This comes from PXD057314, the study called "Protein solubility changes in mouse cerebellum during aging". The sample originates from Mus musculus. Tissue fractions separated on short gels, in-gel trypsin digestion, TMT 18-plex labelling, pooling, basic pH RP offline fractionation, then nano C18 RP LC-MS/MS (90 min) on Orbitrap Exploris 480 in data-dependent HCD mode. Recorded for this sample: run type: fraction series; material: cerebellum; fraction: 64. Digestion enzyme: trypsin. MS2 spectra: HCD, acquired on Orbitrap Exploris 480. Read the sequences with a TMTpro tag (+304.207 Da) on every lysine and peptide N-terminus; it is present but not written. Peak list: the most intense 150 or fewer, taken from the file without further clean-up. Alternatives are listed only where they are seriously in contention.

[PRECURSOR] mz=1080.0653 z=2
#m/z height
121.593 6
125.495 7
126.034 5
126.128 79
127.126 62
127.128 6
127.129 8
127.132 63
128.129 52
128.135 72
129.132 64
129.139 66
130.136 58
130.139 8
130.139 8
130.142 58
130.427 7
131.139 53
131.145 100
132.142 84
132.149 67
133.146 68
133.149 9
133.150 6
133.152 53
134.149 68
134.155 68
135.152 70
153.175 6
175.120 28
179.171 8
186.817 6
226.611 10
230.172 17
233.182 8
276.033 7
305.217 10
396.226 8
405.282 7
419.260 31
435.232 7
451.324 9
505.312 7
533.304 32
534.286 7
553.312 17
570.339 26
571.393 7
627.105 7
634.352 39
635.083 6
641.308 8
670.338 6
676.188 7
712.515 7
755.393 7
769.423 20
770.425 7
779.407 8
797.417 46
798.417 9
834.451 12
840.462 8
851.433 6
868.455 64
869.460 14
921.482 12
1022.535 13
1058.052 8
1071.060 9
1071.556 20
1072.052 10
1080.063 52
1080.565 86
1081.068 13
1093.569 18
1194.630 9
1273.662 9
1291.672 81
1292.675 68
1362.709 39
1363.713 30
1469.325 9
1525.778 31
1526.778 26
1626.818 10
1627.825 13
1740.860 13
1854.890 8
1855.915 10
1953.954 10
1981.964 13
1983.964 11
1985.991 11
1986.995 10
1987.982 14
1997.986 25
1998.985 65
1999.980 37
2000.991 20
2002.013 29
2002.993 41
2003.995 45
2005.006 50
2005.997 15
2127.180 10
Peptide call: NNTYAPTATSYTPNLAR [0.99]
PTMs: only the fixed ones
Chemical formula: C88[13C]7H148N24[15N]2O31
Calculated mass: 2158.0979 Da
Explained intensity: 78%
Protein match: Gamma-aminobutyric acid receptor subunit alpha-1 (Gabra1, P62812)
Protein's organism: Mus musculus
Observed mass: 2158.116 Da
Order not fixed by the main ion series: P6-T7, Y11-T12, P13-A16
Explained peaks:
| m/z | ion |
|---|---|
| 131.145 | reporter ion |
| 1080.565 | prec++ 13C |
| 132.142 | reporter ion |
| 1291.672 | y12 |
| 126.128 | reporter ion |
| 128.135 | reporter ion |
| 135.152 | reporter ion |
| 134.149 | reporter ion |
| 133.146 | reporter ion |
| 1292.675 | y12 13C |
| 134.155 | reporter ion |
| 132.149 | reporter ion |
| 129.139 | reporter ion |
| 129.132 | reporter ion |
| 868.455 | b5 |
| 127.132 | reporter ion |
| 127.126 | reporter ion |
| 130.142 | reporter ion |
| 130.136 | reporter ion |
| 131.139 | reporter ion |
| 133.152 | reporter ion |
| 1080.063 | prec++ |
| 128.129 | reporter ion |
| 797.417 | b4 |
| 1362.709 | y13 |
| 634.352 | b3 |
| 533.304 | b2 |
| 1525.778 | y14 |
| 419.260 | b1 |
| 1363.713 | y13 13C |
| 175.120 | y1 |
| 570.339 | y5 |
| 1526.778 | y14 13C |
| 1071.556 | prec-NH3++ |
| 769.423 | a4 |
| 1093.569 | y10 |
| 553.312 | y5-NH3 |
| 869.460 | b5 13C |
| 1022.535 | y9 |
| 1740.860 | y16 |
| 1627.825 | y15 13C |
| 1081.068 | prec++ 13C2 |
| 834.451 | y7 |
| 921.482 | y8 |
| 305.217 | cleaved tag |
| 1072.052 | prec-NH3++ 13C |
| 1626.818 | y15 |
| 1071.060 | prec-H2O++ |
| 1273.662 | y12-H2O |
| 798.417 | b4 13C |
| 133.149 | reporter ion |
| 130.139 | reporter ion |
| 127.129 | reporter ion |
| 130.139 | reporter ion |
| 396.226 | internal PNLA |
| 779.407 | b4-H2O |
| 840.462 | a5 |
| 505.312 | a2 |
| 770.425 | a4 13C |
| 127.128 | reporter ion |
| 851.433 | b5-NH3 |
| 133.150 | reporter ion |